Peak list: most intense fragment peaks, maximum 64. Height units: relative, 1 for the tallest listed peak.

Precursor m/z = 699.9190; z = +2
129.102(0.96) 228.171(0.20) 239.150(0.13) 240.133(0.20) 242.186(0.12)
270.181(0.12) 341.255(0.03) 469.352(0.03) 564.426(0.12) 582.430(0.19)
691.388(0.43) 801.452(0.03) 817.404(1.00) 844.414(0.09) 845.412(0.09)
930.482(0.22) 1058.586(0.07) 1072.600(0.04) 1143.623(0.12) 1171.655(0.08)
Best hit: VKLKIPEGTQTGK
ID confidence: high, 90%
Precursor error: -0.5 ppm
Share of listed intensity explained: 71%
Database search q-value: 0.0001
Source protein: Chaperone protein DnaJ (dnaJ, Q88DU3)
Location: 292-304
Annotated peaks:
129.102(0.96) [y1-H2O] 228.171(0.20) [b2] 239.150(0.13) [unknown] 240.133(0.20) [unknown] 242.186(0.12) [internal KL]
270.181(0.12) [unknown] 341.255(0.03) [b3] 469.352(0.03) [b4] 564.426(0.12) [b5-H2O] 582.430(0.19) [b5]
691.388(0.43) [unknown] 801.452(0.03) [unknown] 817.404(1.00) [y8] 844.414(0.09) [unknown] 845.412(0.09) [unknown]
930.482(0.22) [y9] 1058.586(0.07) [y10] 1072.600(0.04) [unknown] 1143.623(0.12) [unknown] 1171.655(0.08) [y11]

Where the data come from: Source organism: Pseudomonas putida KT2440. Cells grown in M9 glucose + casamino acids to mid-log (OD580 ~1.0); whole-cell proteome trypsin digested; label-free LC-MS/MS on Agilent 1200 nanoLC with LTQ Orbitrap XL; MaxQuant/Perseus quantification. Experimental condition: strain: PaW85 (KT2440 isogenic); material: whole cells; genotype: truA deletion; medium: M9 glucose + casamino acids; time: mid-log phase. The peptides come from proteins digested with trypsin. The spectra were recorded on LTQ Orbitrap XL.